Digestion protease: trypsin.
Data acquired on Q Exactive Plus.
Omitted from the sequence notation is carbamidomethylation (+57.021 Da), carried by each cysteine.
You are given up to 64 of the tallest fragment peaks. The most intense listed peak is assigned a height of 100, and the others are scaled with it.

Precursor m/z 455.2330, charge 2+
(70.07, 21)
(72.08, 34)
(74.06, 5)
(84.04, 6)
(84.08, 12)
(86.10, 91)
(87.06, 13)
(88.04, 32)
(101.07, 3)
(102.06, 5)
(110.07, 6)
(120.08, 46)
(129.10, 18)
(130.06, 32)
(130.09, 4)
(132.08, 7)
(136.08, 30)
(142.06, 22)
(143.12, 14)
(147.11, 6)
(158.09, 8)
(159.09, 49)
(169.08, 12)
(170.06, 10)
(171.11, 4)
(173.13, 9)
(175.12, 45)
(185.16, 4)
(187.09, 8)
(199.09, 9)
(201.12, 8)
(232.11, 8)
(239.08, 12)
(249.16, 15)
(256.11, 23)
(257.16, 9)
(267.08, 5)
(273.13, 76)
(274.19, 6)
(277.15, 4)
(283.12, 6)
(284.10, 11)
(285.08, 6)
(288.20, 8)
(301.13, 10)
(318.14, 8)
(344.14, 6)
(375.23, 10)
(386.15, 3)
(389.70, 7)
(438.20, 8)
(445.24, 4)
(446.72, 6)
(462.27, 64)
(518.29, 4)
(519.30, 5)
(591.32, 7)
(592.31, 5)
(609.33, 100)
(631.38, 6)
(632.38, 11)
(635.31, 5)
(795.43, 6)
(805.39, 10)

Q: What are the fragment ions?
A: y5 (609.33), a2 (273.13), y4 (462.27), imm W (159.09), imm F (120.08), y1 (175.12), imm V (72.08), a1 (87.06), b2-NH3 (284.10), b2 (301.13), y3 (375.23), y2-NH3 (257.16), TV-CO internal (173.13), y1-NH3 (158.09), TV internal (201.12), y5-H2O (591.32), y6-NH3^2+ (389.70), b2-H2O (283.12), y2 (274.19), parent-NH3^2+ (446.72), imm T (74.06), y5-NH3 (592.31), y4-NH3 (445.24)

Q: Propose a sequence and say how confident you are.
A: NWFSTVR [near certain, 99%]